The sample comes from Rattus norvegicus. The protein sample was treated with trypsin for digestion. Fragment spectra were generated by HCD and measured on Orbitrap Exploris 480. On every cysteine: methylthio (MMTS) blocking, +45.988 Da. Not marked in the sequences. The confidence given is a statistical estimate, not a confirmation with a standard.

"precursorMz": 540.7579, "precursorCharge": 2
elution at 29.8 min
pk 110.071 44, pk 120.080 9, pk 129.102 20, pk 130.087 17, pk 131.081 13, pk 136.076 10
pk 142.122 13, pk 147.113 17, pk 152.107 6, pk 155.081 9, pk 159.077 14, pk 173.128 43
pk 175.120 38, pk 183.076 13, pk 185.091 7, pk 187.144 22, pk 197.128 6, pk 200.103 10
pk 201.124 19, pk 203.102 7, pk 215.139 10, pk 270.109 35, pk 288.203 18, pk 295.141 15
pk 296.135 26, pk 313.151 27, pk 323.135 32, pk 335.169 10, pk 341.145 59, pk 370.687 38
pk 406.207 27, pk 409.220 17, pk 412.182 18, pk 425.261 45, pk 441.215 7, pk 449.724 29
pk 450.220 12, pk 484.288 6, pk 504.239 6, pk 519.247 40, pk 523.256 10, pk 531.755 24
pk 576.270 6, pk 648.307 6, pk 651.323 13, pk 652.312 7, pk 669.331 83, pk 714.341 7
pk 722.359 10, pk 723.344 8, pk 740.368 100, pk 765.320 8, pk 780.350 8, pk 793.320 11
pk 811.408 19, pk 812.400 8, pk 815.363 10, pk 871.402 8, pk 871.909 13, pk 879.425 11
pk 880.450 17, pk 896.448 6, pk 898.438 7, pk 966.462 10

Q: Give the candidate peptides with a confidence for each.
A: [Gln->pyro-Glu]-QASAAEDHIR
Confidence: 99%

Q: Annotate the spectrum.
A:
110.071 → immonium H
131.081 → int. AS-28
155.081 → a2
159.077 → int. AS
175.120 → y1
183.076 → b2
270.109 → b3
288.203 → y2
313.151 → a4
323.135 → b4-18
335.169 → y5^2
341.145 → b4
370.687 → y6^2
406.207 → y7^2
412.182 → b5
425.261 → y3
449.724 → y8^2
531.755 → precursor-18^2
651.323 → y5-18
669.331 → y5
722.359 → y6-18
723.344 → y6-17
740.368 → y6
811.408 → y7
898.438 → y8

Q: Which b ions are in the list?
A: b2, b3, b4 and b5.

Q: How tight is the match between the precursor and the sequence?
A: The deviation from the calculated m/z of 540.7571 is +1.5 ppm.

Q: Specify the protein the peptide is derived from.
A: Lamin B2 (Lmnb2, D3ZLC1), residues 323 to 332.